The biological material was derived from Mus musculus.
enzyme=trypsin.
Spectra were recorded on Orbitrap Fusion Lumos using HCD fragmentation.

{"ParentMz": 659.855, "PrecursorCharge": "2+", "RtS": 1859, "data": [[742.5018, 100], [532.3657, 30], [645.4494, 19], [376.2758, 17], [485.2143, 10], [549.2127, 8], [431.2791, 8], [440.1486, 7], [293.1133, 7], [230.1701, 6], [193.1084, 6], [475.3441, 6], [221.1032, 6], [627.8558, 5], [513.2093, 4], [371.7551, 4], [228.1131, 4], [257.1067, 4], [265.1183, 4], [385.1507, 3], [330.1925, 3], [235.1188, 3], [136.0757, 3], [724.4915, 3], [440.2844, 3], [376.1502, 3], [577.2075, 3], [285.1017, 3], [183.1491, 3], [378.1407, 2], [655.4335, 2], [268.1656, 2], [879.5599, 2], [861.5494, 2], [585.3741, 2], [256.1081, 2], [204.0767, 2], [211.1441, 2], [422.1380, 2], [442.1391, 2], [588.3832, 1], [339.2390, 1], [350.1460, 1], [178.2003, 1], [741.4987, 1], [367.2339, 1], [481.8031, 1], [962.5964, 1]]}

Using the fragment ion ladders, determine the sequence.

With a charge of 2+, the precursor at m/z 659.855 amounts to 1317.695 Da as a neutral molecule.

For the y series, read from the C-terminus and start from water plus a proton (19.018):
y1 376.2758: +357.2580 = K(+229.16)
y2 475.3441: +99.0683 = V
y3 532.3657: +57.0216 = G
y4 645.4494: +113.0837 = L/I
y5 742.5018: +97.0524 = P
y6 879.5599: +137.0581 = H
Between the last y ion and the whole peptide (MH+): 439.14 = a gap, not read here

Series: b; read from: N-terminus; start: a proton (1.007):
b2 293.1133: +292.1060 = a gap (could be E + Y, in either order)
b3 440.1486: +147.0353 = M(+15.99)
b4 577.2075: +137.0589 = H

Reading, N- to C-terminus: [292.1060 Da]M(ox)HPLGVK(tmt) (unresolved stretches are given as masses). L is written for L/I.

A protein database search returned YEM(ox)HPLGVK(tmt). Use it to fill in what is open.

- YE: calculated 292.106, observed 292.1060
Total: 1317.695 Da calculated, 1317.695 Da from the precursor.

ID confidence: firm
Matched peaks: imm Y (136.0757), PL-CO internal (183.1491), PL internal (211.1441), intact tag (230.1701), HP internal (235.1188), M(ox)H-CO internal (257.1067), a2 (265.1183), PLG internal (268.1656), M(ox)H internal (285.1017), b2 (293.1133), PLGV internal (367.2339), y5(2+) (371.7551), b3-CH4SO (376.1502), y1 (376.2758), b3-H2O (422.1380), b3 (440.1486), y6(2+) (440.2844), y2 (475.3441), b4-CH4SO (513.2093), y3 (532.3657), a4 (549.2127), b4 (577.2075), precursor-CH4SO(2+) (627.8558), y4 (645.4494), y5 (742.5018), y6 (879.5599), y7-CH4SO (962.5964)